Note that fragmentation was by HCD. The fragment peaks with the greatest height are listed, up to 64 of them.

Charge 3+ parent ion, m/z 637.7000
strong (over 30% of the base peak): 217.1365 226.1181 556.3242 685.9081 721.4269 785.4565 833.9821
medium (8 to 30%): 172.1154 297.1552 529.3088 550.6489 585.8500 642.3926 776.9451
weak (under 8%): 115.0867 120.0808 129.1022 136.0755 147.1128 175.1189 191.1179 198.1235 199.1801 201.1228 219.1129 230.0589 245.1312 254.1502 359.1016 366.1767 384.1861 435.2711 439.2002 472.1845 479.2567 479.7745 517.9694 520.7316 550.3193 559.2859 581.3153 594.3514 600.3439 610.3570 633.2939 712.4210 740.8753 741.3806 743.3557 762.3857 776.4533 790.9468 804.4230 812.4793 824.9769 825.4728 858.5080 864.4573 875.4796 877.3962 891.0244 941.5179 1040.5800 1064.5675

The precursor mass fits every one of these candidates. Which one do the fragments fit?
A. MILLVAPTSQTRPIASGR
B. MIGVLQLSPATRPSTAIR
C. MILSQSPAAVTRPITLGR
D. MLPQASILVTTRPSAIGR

D. Matched b and y ions by option: 4 for A, 3 for B, 3 for C and 11 for D.

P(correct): 0.99
Ion assignments: 175.1189 (y1); 198.1235 (int(PQ-CO)); 201.1228 (int(SI)); 217.1365 (a2); 226.1181 (int(PQ)); 245.1312 (b2); 297.1552 (int(PQA)); 384.1861 (int(PQAS)); 479.7745 (y9^2); 529.3088 (y10^2); 556.3242 (y16^3); 585.8500 (y11^2); 600.3439 (y6); 610.3570 (int(PQASIL)); 642.3926 (y12^2); 685.9081 (y13^2); 712.4210 (y14-H2O^2); 721.4269 (y14^2); 776.4533 (y15-H2O^2); 776.9451 (y15-NH3^2); 785.4565 (y15^2); 824.9769 (y16-H2O^2); 825.4728 (y16-NH3^2); 833.9821 (y16^2); 941.5179 (y9-NH3); 1040.5800 (y10-NH3)